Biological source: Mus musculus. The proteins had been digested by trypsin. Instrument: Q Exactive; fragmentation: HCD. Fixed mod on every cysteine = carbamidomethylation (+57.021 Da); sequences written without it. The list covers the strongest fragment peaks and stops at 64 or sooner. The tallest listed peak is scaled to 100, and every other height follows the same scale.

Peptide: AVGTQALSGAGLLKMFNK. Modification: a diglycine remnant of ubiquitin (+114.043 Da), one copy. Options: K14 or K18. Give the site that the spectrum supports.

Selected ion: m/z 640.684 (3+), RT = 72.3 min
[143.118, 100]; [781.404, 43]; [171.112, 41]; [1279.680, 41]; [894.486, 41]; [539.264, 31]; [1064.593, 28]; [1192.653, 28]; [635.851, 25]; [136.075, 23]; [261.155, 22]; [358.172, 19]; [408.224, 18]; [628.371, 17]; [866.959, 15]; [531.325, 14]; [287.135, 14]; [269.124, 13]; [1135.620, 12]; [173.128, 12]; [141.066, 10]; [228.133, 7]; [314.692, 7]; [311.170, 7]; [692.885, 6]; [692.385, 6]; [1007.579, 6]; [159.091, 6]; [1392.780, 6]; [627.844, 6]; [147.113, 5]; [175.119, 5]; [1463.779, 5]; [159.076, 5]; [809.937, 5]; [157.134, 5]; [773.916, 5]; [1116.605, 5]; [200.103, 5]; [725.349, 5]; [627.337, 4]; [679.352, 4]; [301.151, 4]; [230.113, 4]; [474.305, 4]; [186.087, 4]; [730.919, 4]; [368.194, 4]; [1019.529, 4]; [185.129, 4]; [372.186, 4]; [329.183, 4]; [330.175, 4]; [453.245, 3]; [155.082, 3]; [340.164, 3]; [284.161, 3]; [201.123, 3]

Answer: K14 (AVGTQALSGAGLLK(+114.04)MFNK). K14 fits y1+ at 147.113, y3+ at 408.224 and y4+ at 539.264; the alternative, K18, fails to.

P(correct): 99%
Peak annotations: 141.066 -> int(GT-H2O), 143.118 -> a2+, 147.113 -> y1+, 157.134 -> int(AL-CO), 159.076 -> int(GT), 171.112 -> b2+, 173.128 -> int(LS-CO), 185.129 -> int(AL), 186.087 -> int(GAG), 200.103 -> int(QA), 201.123 -> int(LS), 228.133 -> b3+, 230.113 -> int(TQ), 261.155 -> y2+, 269.124 -> int(GTQ-H2O), 287.135 -> int(GTQ), 301.151 -> int(TQA), 311.170 -> b4-H2O+, 329.183 -> b4+, 358.172 -> int(GTQA), 408.224 -> y3+, 539.264 -> y4+, 781.404 -> y5+, 866.959 -> y16-NH3++, 894.486 -> y6+, 1007.579 -> y7+, 1064.593 -> y8+, 1135.620 -> y9+, 1192.653 -> y10+, 1279.680 -> y11+, 1392.780 -> y12+, 1463.779 -> y13+